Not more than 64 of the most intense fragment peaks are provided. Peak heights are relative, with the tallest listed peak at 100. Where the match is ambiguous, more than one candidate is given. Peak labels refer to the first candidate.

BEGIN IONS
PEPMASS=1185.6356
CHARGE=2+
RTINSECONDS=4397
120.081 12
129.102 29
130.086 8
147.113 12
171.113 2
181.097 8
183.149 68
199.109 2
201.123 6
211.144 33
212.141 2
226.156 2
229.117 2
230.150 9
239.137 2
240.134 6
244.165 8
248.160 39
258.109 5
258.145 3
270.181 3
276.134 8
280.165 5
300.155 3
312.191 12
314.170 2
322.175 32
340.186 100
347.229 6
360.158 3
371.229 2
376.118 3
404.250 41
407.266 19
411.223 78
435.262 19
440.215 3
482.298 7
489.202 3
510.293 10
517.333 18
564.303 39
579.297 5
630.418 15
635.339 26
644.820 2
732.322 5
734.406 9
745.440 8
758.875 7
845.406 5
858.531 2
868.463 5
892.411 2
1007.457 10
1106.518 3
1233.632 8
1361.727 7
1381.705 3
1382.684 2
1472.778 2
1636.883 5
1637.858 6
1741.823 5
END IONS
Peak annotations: 147.113 -> y1 +K, 248.160 -> y2 +T, 347.229 -> y3 +V, 404.250 -> y4 +G, 517.333 -> y5 +I, 630.418 -> y6 +I, 745.440 -> y7 +D, 858.531 -> y8 +I, 1233.632 -> y11 +DEM, 1361.727 -> y12 +K, 1636.883 -> y14 +FQ, 868.463 -> y15++ +V, 322.175 -> b3 +[Gln->pyro-Glu]-QIP, 435.262 -> b4 +I, 564.303 -> b5 +E, 635.339 -> b6 +A, 734.406 -> b7 +V, 1381.705 -> b12, 129.102 -> y1-H2O, 130.086 -> y1-NH3, 230.150 -> y2-H2O, 1472.778 -> y13-NH3, 407.266 -> a4, 240.134 -> internal GVT-H2O, 258.145 -> internal GVT, 270.181 -> internal IGV, 300.155 -> internal EAV, 314.170 -> internal IEA, 340.186 -> internal PIE, 360.158 -> internal MID, 371.229 -> internal IGVT, 376.118 -> internal DEM, 411.223 -> internal PIEA, 489.202 -> internal DEMI, 510.293 -> internal PIEAV, 120.081 -> imm. F
Interpretation: [Gln->pyro-Glu]-QIPIEAVFQKDEMIDIIGVTK
P(correct): 99%
Runners-up: none found
Theoretical neutral mass: 2369.2552 Da
Precursor error: +0.6 ppm
Matched intensity: 72%
Observed mass: 2369.257 Da

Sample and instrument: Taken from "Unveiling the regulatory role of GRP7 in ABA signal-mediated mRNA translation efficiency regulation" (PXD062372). Sample species: Arabidopsis thaliana. Protease used: trypsin. The spectra were recorded with HCD fragmentation.